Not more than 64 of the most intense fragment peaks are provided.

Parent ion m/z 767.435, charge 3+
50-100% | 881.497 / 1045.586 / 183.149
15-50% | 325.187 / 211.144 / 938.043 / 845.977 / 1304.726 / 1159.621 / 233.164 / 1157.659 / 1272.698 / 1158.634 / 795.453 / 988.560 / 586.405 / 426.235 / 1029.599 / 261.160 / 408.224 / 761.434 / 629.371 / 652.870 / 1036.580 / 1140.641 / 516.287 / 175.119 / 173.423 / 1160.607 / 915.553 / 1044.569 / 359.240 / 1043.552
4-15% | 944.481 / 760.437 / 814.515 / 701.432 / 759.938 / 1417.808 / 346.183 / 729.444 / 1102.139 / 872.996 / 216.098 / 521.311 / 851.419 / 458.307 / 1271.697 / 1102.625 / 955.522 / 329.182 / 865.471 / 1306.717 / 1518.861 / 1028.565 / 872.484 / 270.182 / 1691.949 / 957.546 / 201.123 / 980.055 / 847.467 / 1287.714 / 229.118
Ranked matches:
#1 PINTLATATLFQNTLDKVAIR, confident, 99%
Intensity explained: 75%
Bonds covered: 19 of 20
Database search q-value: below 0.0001
Protein match: Prophage protein (ABID13_004458, A0ABV2G3D1)
Location: 2-22
Measured neutral mass: 2299.283 Da
Peak assignments:
y16²⁺	881.497
y19²⁺	1045.586
a2	183.149
b3	325.187
b2	211.144
y17²⁺	938.043
y15²⁺	845.977
y11	1304.726
LF-CO internal	233.164
y10	1157.659
y14²⁺	795.453
y18²⁺	988.560
y5	586.405
b4	426.235
y9	1029.599
LF internal	261.160
b4-H2O	408.224
parent-H2O³⁺	761.434
y11²⁺	652.870
y19-H2O²⁺	1036.580
y10-NH3	1140.641
y1	175.119
y8	915.553
y3	359.240
y13²⁺ M+1	760.437
y7	814.515
y6	701.432
y13²⁺	759.938
y12	1417.808
y20²⁺	1102.139
NT internal	216.098
b5-H2O	521.311
y4	458.307
b12	1271.697
INT internal	329.182
b9-H2O	865.471
y13	1518.861
y16-H2O²⁺	872.484
LD-CO internal	201.123
y18-NH3²⁺	980.055
y11-NH3	1287.714
LD internal	229.118

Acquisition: Sample details: material: cell lysate; treatment: vehicle (DMSO); time: 4 h. Proteins were proteolysed with trypsin. Mass spectrometer: Orbitrap Fusion.